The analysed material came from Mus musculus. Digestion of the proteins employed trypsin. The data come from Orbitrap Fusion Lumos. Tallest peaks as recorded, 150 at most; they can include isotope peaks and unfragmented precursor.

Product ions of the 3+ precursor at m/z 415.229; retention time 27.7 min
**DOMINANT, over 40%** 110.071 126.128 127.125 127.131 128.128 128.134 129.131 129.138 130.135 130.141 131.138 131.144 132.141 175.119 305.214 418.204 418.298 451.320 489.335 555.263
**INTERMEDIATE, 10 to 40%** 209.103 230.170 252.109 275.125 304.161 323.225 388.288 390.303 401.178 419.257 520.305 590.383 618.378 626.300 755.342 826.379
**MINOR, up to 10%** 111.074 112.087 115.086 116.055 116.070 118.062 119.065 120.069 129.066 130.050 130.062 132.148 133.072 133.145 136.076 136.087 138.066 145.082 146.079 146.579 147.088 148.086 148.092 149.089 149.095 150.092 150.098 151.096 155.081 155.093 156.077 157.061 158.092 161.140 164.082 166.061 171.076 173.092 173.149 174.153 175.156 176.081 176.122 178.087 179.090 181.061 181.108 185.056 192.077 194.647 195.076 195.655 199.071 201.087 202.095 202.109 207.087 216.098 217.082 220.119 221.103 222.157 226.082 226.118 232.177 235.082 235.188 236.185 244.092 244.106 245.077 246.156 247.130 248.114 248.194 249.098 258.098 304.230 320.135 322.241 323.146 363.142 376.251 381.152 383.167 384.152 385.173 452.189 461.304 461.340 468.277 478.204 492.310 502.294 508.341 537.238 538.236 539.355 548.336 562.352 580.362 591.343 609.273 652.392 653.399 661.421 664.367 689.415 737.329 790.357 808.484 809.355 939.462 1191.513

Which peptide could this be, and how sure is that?
  (tmtpro)-LAEAHNER (almost certain, 99%)

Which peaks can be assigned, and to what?
110.071: H immonium, 111.074: H immonium isotope, 112.087: R-NH3 immonium, 126.128: reporter, 127.125: reporter, 127.131: reporter, 128.128: reporter, 128.134: reporter, 129.131: reporter, 129.138: reporter, 130.135: reporter, 130.141: reporter, 131.138: reporter, 131.144: reporter, 132.141: reporter, 132.148: reporter, 133.145: reporter, 158.092: y1-NH3, 173.092: int(AE-CO), 175.119: y1, 176.122: y1 isotope, 181.108: int(AH-CO), 201.087: int(AE), 209.103: int(AH), 216.098: int(NE-CO), 226.082: int(NE-H2O), 244.092: int(NE), 252.109: int(HN), 304.161: y2, 305.214: cleaved tag, 323.146: int(AHN), 363.142: int(HNE-H2O), 381.152: int(HNE), 390.303: a1, 401.178: y3-NH3, 418.204: y3, 418.298: b1, 452.189: int(EAHN), 461.340: a2, 489.335: b2, 538.236: y4-NH3, 555.263: y4, 590.383: a3, 609.273: y5-NH3, 618.378: b3, 626.300: y5, 661.421: a4, 689.415: b4, 737.329: y6-H2O, 755.342: y6, 809.355: y7-NH3, 826.379: y7

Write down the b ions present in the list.
b1, b2, b3 and b4.

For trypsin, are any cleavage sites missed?
No missed sites.

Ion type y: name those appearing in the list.
y1, y2, y3, y4, y5, y6 and y7.

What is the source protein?
O-phosphoseryl-tRNA(Sec) selenium transferase (Sepsecs, Q6P6M7), residues 355 to 362.